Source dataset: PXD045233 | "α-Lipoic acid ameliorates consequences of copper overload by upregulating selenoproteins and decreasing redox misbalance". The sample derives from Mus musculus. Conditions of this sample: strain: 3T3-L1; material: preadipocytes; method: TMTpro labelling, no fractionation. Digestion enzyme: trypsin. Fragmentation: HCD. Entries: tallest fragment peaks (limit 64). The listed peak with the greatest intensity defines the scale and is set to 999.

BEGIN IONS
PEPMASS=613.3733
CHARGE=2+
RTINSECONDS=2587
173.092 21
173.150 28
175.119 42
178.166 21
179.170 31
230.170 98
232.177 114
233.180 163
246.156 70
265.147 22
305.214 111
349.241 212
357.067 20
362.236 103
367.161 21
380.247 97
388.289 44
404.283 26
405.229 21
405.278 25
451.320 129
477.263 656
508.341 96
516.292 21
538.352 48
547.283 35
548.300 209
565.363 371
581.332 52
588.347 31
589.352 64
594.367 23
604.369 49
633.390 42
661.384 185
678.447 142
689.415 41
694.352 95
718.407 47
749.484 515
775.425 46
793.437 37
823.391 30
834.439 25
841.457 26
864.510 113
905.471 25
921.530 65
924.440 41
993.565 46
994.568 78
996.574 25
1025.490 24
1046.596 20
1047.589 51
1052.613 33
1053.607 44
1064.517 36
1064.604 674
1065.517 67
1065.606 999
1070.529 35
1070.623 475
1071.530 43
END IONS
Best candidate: (+304.21)-GDAVAGK(+304.21), probability 0.90
Chemical formula: C41[13C]14H94N10[15N]4O16 | Share of listed intensity explained: 31% | Backbone bonds with an ion: 5 of 6 | Taxon: Mus musculus | Measured neutral mass: 1224.732 Da | Order taken from the database: V4-A5
Peak assignments:
  477.263 b2
  749.484 y5
  548.300 b3
  678.447 y4
  451.320 y1
  864.510 y6
  305.214 tag ion
  362.236 b1
  508.341 y2
  604.369 parent-H2O²⁺
  718.407 b5
  775.425 b6